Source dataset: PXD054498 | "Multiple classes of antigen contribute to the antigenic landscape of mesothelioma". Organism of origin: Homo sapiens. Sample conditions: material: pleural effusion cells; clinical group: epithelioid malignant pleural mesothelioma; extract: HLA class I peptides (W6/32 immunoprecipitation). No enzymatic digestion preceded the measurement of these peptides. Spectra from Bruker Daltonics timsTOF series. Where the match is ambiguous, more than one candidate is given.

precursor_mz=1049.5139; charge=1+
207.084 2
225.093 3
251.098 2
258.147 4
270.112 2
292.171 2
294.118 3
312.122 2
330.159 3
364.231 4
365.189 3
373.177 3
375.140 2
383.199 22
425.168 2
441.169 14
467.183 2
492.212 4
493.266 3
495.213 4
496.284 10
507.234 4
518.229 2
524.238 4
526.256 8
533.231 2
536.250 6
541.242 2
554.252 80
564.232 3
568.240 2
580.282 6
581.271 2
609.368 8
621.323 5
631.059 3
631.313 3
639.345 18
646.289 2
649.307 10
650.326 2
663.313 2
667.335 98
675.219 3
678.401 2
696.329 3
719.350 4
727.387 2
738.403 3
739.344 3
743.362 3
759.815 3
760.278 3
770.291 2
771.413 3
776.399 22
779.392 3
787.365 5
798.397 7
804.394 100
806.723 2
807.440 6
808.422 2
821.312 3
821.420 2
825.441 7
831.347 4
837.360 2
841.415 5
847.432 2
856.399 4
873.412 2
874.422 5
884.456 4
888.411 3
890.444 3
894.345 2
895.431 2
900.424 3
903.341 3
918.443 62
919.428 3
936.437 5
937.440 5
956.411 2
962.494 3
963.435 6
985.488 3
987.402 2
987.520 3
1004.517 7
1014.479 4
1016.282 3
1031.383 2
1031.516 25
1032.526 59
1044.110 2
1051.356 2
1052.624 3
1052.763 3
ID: SHSELIHNL
Match confidence: high, 90%
Modifications: none; Chemical formula: C45H72N14O15; Theoretical neutral mass: 1048.5302 Da; Error: -22.4 ppm; Intensity explained: 64%; Bonds covered: 8 of 8; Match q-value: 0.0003; Source protein: Protein-L-isoaspartate(D-aspartate) O-methyltransferase (PCMT1, P22061); Protein's organism: Homo sapiens
Peak labels:
ion	m/z
b2	225.093
b3	312.122
internal SEL	330.159
internal LIH	364.231
y3-H2O	365.189
y3	383.199
b4	441.169
internal ELIH	493.266
y4	496.284
a5	526.256
b5-H2O	536.250
b5	554.252
y5	609.368
a6	639.345
b6	667.335
y6	738.403
a7	776.399
b7	804.394
y7-H2O	807.440
y7-NH3	808.422
y7	825.441
a8	890.444
b8-H2O	900.424
b8	918.443
y8	962.494
prec-H2O	1031.516